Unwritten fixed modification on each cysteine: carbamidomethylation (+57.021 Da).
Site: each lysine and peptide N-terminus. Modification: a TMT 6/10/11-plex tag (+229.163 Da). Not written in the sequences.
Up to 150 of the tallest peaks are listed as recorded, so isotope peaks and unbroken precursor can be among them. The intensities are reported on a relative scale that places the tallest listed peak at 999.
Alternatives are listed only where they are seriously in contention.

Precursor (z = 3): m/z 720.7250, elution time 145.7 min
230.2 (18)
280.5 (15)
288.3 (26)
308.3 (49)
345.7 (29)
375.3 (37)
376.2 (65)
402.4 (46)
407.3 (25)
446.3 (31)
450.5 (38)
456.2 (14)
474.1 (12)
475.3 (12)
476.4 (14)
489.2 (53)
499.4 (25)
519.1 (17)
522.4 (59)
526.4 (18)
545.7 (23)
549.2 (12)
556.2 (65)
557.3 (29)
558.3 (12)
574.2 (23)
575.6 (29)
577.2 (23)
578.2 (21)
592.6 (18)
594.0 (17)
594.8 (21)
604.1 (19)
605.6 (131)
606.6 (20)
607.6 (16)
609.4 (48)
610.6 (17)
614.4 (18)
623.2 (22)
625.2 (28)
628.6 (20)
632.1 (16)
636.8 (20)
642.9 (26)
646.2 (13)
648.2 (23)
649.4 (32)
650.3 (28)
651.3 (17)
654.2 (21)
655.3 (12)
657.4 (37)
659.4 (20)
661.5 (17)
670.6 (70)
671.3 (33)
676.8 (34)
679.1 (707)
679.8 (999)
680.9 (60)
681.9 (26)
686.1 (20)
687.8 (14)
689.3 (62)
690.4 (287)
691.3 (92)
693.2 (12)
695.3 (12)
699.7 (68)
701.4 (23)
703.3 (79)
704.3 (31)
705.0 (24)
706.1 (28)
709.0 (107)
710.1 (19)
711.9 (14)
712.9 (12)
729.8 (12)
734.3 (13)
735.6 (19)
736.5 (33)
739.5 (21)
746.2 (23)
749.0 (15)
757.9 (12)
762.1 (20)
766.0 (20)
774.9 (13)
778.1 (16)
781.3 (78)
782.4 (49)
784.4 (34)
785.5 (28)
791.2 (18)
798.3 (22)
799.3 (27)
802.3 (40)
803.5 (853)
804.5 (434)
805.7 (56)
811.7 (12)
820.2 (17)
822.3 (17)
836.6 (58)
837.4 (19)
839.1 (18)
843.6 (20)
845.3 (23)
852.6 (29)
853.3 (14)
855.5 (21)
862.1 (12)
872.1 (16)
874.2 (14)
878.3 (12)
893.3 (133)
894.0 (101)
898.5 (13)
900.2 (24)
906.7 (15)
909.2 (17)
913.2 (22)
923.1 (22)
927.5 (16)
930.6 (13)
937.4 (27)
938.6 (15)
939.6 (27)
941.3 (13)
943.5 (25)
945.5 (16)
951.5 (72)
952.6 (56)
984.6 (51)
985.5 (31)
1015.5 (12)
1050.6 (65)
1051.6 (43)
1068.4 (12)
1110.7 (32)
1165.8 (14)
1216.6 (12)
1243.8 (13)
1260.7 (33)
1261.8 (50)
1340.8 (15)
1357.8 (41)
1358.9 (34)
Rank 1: EM[Oxidation]ALLPPIVDFDQASIR
Certainty: secure, 99%
Runners-up: none
Modified residues: oxidation on M2
Elemental formula: C94[13C]4H159N22[15N]O29S
Error: +1.5 ppm
Explained intensity: 45%
Backbone bonds with an ion: 9 of 16
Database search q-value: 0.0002
From protein: U3 small nucleolar RNA-associated protein 21 (PAPYR_10225, A0ABQ8U6E8)
Residues: 1020-1036
Residues whose order the peaks leave open: E1-L4, P7-I8, D10-F11, D12-Q13, I16-R17
Peak labels: 288.3 -> y(2), 375.3 -> y(3), 446.3 -> y(4), 605.6 -> b(9)++, 679.8 -> y(12)++, 689.3 -> y(6), 690.4 -> b(4), 691.3 -> b(4) iso1, 803.5 -> b(5), 804.5 -> b(5) iso1, 894.0 -> b(14)++, 951.5 -> y(8), 952.6 -> y(8) iso1, 1050.6 -> y(9), 1051.6 -> y(9) iso1, 1110.7 -> b(8), 1260.7 -> y(11), 1357.8 -> y(12), 1358.9 -> y(12) iso1

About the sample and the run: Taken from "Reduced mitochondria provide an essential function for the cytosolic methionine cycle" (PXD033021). The sample derives from Paratrimastix pyriformis. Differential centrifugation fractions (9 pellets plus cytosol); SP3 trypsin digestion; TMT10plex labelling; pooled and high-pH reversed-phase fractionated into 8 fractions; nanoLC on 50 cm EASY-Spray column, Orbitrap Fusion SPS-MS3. The sample was digested using trypsin. The instrument was Orbitrap Fusion, and the fragmentation method was CID. Expect fragment mass errors of up to 0.5 m/z.